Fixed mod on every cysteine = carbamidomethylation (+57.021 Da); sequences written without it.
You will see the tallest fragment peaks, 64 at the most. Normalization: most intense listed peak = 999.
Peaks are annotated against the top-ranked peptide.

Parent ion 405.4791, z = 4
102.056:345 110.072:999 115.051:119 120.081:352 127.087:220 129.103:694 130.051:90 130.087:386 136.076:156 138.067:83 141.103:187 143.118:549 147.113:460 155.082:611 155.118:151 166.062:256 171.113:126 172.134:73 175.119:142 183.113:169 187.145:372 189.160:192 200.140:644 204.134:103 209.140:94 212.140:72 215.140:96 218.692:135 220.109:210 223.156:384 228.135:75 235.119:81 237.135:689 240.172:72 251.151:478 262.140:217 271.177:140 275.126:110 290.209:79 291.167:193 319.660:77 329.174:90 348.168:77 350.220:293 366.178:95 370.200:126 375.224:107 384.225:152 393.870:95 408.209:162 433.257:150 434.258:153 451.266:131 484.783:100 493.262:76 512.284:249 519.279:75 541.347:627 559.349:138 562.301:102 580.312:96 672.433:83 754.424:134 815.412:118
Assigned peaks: 147.113: y1 +K | 262.140: y2 +D | 375.224: y3 +L | 512.284: y4 +H | 754.424: y5 +K[GG] | 434.258: y6++ +L | 484.783: y7++ +T | 237.135: b2 +VH | 350.220: b3 +I | 451.266: b4 +T | 580.312: b5 +E | 129.103: y1-H2O | 130.087: y1-NH3 | 433.257: b4-H2O | 562.301: b5-H2O | 209.140: a2 | 366.178: int HLD | 102.056: imm. E | 110.072: imm. H
Likeliest peptide: VHITEATLK[GG]HLDK
Confidence: very high, 99%
Competing matches: nothing close
PTMs: a diglycine remnant of ubiquitin on K9; Molecular formula: C71H119N21O22; Theoretical neutral mass: 1617.8839 Da; Cleavages seen: 11 of 12; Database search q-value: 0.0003; Source protein: Adenylate cyclase type 7 (ADCY7, P51828); Protein positions: 414-426

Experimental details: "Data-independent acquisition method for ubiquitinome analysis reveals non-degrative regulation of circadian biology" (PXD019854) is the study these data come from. The material is from Homo sapiens. The protease here was trypsin. Mass spectrometer Q Exactive, fragmentation HCD.